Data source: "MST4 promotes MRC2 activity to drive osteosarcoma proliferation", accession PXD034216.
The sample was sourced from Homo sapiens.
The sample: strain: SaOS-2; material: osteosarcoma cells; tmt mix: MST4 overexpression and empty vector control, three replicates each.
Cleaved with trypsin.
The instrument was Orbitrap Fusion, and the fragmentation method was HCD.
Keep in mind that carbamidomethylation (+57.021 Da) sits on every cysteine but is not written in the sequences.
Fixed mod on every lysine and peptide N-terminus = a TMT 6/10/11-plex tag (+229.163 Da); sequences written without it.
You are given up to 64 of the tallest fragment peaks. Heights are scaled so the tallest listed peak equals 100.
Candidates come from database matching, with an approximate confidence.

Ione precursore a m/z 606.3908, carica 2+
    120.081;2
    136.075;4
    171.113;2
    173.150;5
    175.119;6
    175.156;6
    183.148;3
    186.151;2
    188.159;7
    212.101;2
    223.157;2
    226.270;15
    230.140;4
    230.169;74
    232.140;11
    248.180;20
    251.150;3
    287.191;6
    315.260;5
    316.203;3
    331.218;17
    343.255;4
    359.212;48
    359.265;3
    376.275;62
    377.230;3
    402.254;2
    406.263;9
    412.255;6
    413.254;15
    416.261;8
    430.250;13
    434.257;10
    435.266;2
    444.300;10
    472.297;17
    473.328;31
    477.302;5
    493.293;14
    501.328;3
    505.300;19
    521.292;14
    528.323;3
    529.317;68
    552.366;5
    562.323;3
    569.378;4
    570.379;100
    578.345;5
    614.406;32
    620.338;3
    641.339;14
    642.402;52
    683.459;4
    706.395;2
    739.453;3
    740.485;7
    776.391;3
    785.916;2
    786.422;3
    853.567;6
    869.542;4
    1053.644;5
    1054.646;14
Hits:
#1 ELGLPPK [99%]
Modifications: only the fixed ones
Calculated monoisotopic mass: 1210.7691 Da
Explained intensity: 64%
Backbone bonds with an ion: 6 of 6
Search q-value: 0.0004
Precursor neutral mass: 1210.767 Da
Order taken from the database: none
Peak identities:
171.11 → LG internal
230.17 → whole tag
331.22 → a1+
359.21 → b1+
376.28 → y1+
444.30 → a2+
472.30 → b2+
473.33 → y2+
529.32 → b3+
552.37 → y3-H2O+
570.38 → y3+
614.41 → a4+
642.40 → b4+
683.46 → y4+
739.45 → b5+
740.49 → y5+
853.57 → y6+